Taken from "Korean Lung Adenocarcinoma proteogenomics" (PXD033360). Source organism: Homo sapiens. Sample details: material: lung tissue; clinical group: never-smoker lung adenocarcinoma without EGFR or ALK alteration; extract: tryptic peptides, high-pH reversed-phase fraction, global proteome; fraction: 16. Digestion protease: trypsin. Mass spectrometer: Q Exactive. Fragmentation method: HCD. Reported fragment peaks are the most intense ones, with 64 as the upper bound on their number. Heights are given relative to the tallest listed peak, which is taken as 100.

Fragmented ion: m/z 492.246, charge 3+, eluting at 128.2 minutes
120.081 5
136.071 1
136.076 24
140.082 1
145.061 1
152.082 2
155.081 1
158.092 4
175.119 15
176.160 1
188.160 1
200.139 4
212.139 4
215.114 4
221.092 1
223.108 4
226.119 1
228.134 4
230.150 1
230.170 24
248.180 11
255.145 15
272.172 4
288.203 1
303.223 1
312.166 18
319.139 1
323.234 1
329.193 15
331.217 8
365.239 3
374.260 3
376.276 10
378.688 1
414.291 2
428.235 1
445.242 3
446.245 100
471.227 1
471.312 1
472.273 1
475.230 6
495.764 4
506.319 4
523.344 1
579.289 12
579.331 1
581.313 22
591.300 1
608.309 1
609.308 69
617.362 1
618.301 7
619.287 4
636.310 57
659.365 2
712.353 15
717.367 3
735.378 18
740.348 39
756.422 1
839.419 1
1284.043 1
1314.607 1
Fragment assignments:
175.12 → y1
272.17 → y2
329.19 → y3
579.29 → y5
636.31 → y6
735.38 → y7
331.22 → b1
446.25 → b2
609.31 → b3
740.35 → b4
839.42 → b5
158.09 → y1-NH3
255.15 → y2-NH3
312.17 → y3-NH3
475.23 → y4-NH3
618.30 → y6-H2O
619.29 → y6-NH3
717.37 → y7-H2O
428.24 → b2-H2O
591.30 → b3-H2O
303.22 → a1
581.31 → a3
712.35 → a4
145.06 → internal GS
155.08 → internal GP
221.09 → internal YG
136.08 → immonium Y
230.17 → tag ion
Likeliest peptide: [+229.1629]-TDYMVGSYGPR
ID confidence: 99%
PTMs: a TMT 6/10/11-plex tag on the N-terminus
Formula: C62[13C]4H100N15[15N]O20S
Species: Homo sapiens
Precursor neutral mass: 1473.716 Da
Order taken from the database: S7-Y8